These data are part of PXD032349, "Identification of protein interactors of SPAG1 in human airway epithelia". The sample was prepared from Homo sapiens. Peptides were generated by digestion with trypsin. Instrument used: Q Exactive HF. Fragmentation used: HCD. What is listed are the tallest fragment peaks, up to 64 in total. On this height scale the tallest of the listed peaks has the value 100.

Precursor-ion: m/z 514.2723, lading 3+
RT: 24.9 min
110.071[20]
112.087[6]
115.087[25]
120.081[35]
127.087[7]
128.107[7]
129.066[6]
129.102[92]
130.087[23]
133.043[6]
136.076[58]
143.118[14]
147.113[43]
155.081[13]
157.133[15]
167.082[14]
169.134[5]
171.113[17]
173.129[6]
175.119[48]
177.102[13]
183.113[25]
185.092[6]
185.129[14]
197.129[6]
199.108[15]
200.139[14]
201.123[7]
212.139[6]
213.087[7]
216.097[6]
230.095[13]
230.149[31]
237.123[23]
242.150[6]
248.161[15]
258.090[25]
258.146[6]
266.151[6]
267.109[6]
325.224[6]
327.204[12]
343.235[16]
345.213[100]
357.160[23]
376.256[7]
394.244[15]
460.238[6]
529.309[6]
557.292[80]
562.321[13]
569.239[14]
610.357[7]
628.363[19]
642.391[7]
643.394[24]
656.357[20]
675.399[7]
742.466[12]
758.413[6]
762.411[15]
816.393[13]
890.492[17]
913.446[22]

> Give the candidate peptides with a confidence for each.
TKLPSTPC(cam)VPDPTK (very strong, 99%)

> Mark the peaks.
129.102 y1-H2O+, 130.087 y1-NH3+, 133.043 immonium C(cam), 147.113 y1+, 212.139 b2-H2O+, 230.149 b2+, 248.161 y2+, 325.224 b3-H2O+, 327.204 y3-H2O+, 343.235 b3+, 345.213 y3+, 357.160 int PC(cam)V, 460.238 y4+, 557.292 y5+, 569.239 int PC(cam)VPD, 610.357 b6-H2O+, 628.363 b6+, 656.357 y6+, 816.393 y7+, 913.446 y8+
Probably mixed in: QVLALQSQLADTKK/3 at m/z 514.97, with 376.256 y3+, 562.321 y5+, 675.399 y6+, 890.492 y8+